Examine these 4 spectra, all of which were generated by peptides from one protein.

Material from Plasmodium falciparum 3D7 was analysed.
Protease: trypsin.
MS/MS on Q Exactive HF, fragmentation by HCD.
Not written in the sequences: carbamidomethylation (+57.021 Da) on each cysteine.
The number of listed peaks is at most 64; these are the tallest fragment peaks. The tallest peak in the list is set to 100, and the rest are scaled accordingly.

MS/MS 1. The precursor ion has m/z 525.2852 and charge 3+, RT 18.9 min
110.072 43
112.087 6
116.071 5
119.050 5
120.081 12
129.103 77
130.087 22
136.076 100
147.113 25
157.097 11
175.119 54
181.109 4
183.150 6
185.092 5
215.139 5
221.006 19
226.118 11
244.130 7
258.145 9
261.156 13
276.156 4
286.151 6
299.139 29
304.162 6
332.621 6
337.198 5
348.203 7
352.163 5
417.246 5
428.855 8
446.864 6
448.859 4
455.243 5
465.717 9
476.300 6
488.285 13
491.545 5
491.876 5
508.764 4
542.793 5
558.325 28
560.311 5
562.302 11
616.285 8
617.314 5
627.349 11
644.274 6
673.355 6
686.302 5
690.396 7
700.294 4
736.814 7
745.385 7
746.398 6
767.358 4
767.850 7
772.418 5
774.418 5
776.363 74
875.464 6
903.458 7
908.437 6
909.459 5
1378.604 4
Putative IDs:
  YYKPLHVDPSINK, probability 0.99
Assigned peaks: 136.076 [Imm-Y], 129.103 [y1-H2O], 110.072 [Imm-H], 299.139 [a2], 558.325 [y5], 147.113 [y1], 130.087 [y1-NH3], 261.156 [y2], 562.302 [internal PLHVD], 244.130 [y2-NH3], 348.203 [internal PLH], 673.355 [y6], 476.300 [internal KPLH], 455.243 [y8^2], 352.163 [internal HVD], 772.418 [y7], 560.311 [y10^2], 508.764 [b8^2]

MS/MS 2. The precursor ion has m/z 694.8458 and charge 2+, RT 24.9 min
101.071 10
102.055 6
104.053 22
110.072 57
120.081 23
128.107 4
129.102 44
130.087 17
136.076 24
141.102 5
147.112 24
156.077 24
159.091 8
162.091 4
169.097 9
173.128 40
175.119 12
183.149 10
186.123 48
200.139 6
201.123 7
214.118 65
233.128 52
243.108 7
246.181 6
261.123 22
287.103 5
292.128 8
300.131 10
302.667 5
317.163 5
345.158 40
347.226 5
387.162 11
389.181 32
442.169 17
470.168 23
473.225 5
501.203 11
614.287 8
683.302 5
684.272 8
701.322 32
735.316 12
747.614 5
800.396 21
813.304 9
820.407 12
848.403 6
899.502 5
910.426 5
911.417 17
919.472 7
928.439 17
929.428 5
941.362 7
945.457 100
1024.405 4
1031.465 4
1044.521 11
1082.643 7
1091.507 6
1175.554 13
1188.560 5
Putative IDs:
  NVMVPIMNNNSR, probability 0.99
Assigned peaks: 945.457 [y8], 214.118 [b2], 186.123 [a2], 345.158 [b3], 104.053 [Imm-M], 928.439 [y8-NH3], 1175.554 [y10], 735.316 [y6], 175.119 [y1], 1044.521 [y9], 848.403 [y7], 317.163 [a3], 473.225 [y8^2]

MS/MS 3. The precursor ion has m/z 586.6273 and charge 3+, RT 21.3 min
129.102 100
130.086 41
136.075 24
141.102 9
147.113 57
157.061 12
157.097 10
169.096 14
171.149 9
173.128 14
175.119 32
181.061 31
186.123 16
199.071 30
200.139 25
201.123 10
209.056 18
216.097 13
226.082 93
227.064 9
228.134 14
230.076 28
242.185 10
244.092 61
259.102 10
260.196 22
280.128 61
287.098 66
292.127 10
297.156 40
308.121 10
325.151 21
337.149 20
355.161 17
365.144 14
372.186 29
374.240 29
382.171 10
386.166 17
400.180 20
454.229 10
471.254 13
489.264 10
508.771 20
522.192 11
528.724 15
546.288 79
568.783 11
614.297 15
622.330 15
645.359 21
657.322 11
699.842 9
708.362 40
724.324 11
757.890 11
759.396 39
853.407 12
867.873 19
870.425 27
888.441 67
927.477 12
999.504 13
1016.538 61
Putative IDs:
  ENVGDNIKENVGDNIK, probability 0.99
Assigned peaks: 129.102 [y1-H2O], 226.082 [b2-H2O], 546.288 [y5], 888.441 [y8], 287.098 [internal GDN], 1016.538 [y9], 244.092 [b2], 147.113 [y1], 130.086 [y1-NH3], 708.362 [y13^2], 759.396 [y7], 372.186 [a4], 374.240 [y3], 230.076 [internal DN], 870.425 [b8], 200.139 [internal NI-CO], 260.196 [y2], 645.359 [y6], 325.151 [b3-H2O], 508.771 [y9^2], 400.180 [b4], 386.166 [internal NVGD], 622.330 [y11^2], 228.134 [internal NI], 216.097 [a2], 471.254 [y4-H2O], 999.504 [y9-NH3], 853.407 [b8-NH3], 757.890 [y14^2], 724.324 [b7-H2O], 489.264 [y4], 242.185 [y2-H2O], 157.097 [internal VG], 382.171 [b4-H2O], 699.842 [y13-NH3^2], 227.064 [b2-NH3]

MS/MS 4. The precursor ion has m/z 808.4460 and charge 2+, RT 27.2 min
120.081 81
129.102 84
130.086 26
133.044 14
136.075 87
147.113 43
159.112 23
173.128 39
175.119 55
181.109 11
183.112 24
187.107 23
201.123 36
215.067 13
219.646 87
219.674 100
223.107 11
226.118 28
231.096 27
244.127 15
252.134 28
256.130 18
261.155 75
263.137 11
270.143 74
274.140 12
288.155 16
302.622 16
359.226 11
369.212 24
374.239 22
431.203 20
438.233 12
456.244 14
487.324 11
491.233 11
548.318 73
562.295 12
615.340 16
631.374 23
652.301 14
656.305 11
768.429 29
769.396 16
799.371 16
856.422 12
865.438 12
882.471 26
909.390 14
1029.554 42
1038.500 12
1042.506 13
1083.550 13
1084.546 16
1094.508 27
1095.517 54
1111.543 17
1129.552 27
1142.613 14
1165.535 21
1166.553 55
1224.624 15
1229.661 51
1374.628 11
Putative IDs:
  LSSVSLFNHGSIINK, probability 0.99
Assigned peaks: 129.102 [y1-H2O], 120.081 [Imm-F], 261.155 [y2], 270.143 [b3-H2O], 1229.661 [y11], 147.113 [y1], 1029.554 [y9], 173.128 [a2], 201.123 [b2], 768.429 [y7], 1129.552 [b11], 882.471 [y8], 130.086 [y1-NH3], 369.212 [b4-H2O], 183.112 [b2-H2O], 631.374 [y6], 159.112 [internal SV-CO], 187.107 [internal SV], 374.239 [y3], 256.130 [internal SSV-H2O], 1111.543 [b11-H2O], 288.155 [b3], 615.340 [y11^2], 1224.624 [b12-H2O], 244.127 [y2-NH3], 1142.613 [y10], 456.244 [b5-H2O], 274.140 [internal SSV], 865.438 [y8-NH3], 487.324 [y4]

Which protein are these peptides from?
CPSF (Cleavage and polyadenylation specific factor), subunit A, putative (PF3D7_0317700, O77380).